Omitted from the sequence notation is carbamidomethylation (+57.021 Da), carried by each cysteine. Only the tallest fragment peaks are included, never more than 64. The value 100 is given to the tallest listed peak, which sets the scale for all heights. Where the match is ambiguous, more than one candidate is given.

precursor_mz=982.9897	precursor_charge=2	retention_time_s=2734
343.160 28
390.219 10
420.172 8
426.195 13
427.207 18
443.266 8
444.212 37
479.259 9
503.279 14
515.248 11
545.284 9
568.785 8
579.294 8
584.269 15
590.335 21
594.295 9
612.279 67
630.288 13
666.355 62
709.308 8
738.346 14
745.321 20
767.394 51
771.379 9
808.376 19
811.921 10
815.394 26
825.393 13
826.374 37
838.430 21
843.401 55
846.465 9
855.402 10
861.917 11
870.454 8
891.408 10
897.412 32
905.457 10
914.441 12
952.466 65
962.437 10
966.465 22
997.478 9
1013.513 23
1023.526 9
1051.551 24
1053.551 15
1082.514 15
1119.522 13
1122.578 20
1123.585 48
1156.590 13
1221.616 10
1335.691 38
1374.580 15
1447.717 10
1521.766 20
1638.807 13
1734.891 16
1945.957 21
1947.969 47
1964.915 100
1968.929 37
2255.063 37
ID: DNLTWNVAVNATYLDQK, 99%
PTMs: none
Precursor error: +0.5 ppm
Intensity explained: 47%
Bond coverage: 10 of 16
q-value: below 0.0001
Measured neutral mass: 1963.965 Da
Order not fixed by the main ion series: D1-L3, N6-V7, L14-K17
Peak assignments: 612.279 b5-H2O, 952.466 y8, 666.355 y5, 843.401 b7, 767.394 y6, 1335.691 y12, 826.374 b7-NH3, 444.212 b4, 897.412 b8-NH3, 343.160 b3, 1051.551 y9, 1013.513 b9, 838.430 y7, 1521.766 y13, 1122.578 y10, 503.279 y4, 630.288 b5, 825.393 b7-H2O, 426.195 b4-H2O, 914.441 b8, 811.921 y14 2+

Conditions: Species: Flavobacterium johnsoniae. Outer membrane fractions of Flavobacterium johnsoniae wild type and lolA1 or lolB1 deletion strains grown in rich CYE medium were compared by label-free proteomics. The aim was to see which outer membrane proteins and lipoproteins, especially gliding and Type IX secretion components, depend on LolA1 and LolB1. Digestion was done with trypsin. The peptides were measured on timsTOF Pro.